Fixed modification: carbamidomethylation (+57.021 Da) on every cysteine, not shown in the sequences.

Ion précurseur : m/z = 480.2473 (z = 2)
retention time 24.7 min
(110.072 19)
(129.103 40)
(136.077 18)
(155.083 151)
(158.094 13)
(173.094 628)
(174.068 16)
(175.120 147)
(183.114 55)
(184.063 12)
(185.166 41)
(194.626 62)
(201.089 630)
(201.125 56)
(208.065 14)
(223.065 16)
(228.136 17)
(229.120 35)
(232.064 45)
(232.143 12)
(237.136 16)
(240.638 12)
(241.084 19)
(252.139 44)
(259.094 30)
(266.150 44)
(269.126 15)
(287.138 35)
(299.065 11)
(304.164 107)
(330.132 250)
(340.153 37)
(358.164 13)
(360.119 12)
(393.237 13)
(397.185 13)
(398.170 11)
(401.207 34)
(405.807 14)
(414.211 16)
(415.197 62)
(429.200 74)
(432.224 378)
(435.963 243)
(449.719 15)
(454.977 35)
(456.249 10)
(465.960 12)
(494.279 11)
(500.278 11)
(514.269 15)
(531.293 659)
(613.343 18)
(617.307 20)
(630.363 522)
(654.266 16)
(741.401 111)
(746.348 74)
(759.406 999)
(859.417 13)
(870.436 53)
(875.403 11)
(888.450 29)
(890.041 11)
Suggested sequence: AEEVVQER
Chance of being right: 0.99
Modifications: none | Monoisotopic mass: 958.4720 Da | Intensity explained: 81% | Cleavages seen: 7 of 7 | Protein's organism: Homo sapiens | Observed mass: 958.480 Da
Fragment matches: 759.406 -> y6, 531.293 -> y4, 201.089 -> b2, 173.094 -> a2, 630.363 -> y5, 432.224 -> y3, 330.132 -> b3, 175.120 -> y1, 741.401 -> y6-18, 304.164 -> y2, 429.200 -> b4, 415.197 -> y3-17, 201.125 -> internal EV-28, 870.436 -> y7-18, 266.150 -> y4^2+, 340.153 -> internal EEV-18, 229.120 -> internal EV, 287.138 -> y2-17, 401.207 -> a4, 259.094 -> internal EE, 888.450 -> y7, 241.084 -> internal EE-18, 228.136 -> internal VQ, 414.211 -> y3-18, 514.269 -> y4-17, 358.164 -> internal EEV, 158.094 -> y1-17, 456.249 -> internal EVVQ

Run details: The sample comes from Homo sapiens. Fragmentation technique: HCD.